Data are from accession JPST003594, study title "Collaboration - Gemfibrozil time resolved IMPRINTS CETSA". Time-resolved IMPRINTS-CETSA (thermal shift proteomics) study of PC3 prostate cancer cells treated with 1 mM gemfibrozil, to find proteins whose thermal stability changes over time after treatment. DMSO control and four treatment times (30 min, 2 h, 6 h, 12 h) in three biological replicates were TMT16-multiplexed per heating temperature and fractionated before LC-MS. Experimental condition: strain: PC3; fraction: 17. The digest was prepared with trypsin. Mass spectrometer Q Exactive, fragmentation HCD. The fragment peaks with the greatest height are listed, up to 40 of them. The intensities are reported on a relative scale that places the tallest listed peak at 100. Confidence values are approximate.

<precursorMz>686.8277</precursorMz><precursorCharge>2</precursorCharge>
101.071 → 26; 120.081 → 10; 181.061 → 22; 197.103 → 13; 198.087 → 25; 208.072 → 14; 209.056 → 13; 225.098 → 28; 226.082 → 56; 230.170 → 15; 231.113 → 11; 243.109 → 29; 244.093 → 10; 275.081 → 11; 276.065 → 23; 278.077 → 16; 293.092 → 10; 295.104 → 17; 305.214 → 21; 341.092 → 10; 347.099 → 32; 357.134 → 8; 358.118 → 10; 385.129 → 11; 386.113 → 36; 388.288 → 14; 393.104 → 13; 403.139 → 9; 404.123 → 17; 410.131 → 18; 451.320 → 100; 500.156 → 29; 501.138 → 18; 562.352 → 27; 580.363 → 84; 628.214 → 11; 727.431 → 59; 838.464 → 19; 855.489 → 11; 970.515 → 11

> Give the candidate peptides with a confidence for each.
  QNC[Carbamidomethyl]DQFEK[TMTpro] (0.99)

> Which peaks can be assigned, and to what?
[(451.320, "y1"), (580.363, "y2"), (727.431, "y3"), (226.082, "b2-NH3"), (386.113, "b3-NH3"), (500.156, "b4-H2O"), (243.109, "b2"), (225.098, "b2-H2O"), (562.352, "y2-H2O"), (101.071, "a1"), (276.065, "internal C[Carbamidomethyl]D"), (305.214, "tag ion"), (838.464, "y4-NH3"), (501.138, "b4-NH3"), (404.123, "internal C[Carbamidomethyl]DQ"), (970.515, "y5"), (275.081, "internal NC[Carbamidomethyl]"), (855.489, "y4"), (385.129, "b3-H2O"), (628.214, "b5-H2O"), (244.093, "internal DQ"), (120.081, "imm(F)"), (403.139, "b3")]